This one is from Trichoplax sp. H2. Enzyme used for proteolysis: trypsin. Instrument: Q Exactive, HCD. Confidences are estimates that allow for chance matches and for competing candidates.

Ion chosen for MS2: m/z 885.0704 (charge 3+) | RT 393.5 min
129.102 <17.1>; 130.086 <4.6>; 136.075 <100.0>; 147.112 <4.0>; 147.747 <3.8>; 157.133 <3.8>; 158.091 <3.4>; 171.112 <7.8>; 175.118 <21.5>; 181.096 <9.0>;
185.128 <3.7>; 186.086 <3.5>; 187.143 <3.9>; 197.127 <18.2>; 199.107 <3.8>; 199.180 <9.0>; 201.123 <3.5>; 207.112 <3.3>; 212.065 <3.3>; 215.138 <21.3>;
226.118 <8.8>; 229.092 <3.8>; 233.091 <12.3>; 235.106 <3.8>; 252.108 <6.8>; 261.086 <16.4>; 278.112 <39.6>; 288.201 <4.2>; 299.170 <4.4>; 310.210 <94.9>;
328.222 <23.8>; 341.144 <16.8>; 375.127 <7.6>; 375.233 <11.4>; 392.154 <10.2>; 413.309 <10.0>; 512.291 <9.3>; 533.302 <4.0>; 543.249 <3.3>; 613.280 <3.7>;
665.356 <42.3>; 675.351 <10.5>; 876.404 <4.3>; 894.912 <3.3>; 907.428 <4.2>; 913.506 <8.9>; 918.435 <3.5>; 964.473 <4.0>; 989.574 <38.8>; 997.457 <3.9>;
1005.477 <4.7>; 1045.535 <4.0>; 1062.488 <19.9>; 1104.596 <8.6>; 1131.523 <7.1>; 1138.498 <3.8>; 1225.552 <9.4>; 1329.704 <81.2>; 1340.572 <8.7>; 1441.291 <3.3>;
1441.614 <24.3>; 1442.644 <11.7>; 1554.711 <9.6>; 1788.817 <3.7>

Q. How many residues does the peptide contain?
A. Residues: 23.

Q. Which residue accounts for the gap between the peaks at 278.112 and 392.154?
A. The step is 114.042; asparagine (N) has residue mass 114.043 and matches it.

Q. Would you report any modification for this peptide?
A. No, none.

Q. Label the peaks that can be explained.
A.
Y immonium: 136.075
y1-NH3: 158.091
y1: 175.118
b2-NH3: 261.086
b2: 278.112
y2: 288.201
b3-NH3: 375.127
y3: 375.233
b3: 392.154
y4: 512.291
y10++: 613.280
y5: 675.351
y15++: 894.912
y7: 918.435
y8: 1005.477
y9: 1062.488
y20++: 1131.523
y10: 1225.552
y11: 1340.572
y12: 1441.614
y13: 1554.711
y15: 1788.817

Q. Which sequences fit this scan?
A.
1. YNNPTAGFSFITDYGSNEYHSIR (0.99)
Likely interfering peptide: ITIIPQDPVLFSGTLR/2 at m/z 885.51, with b2 215.138, b3 328.222, y5 533.302, y9 989.574, y10 1104.596, y12 1329.704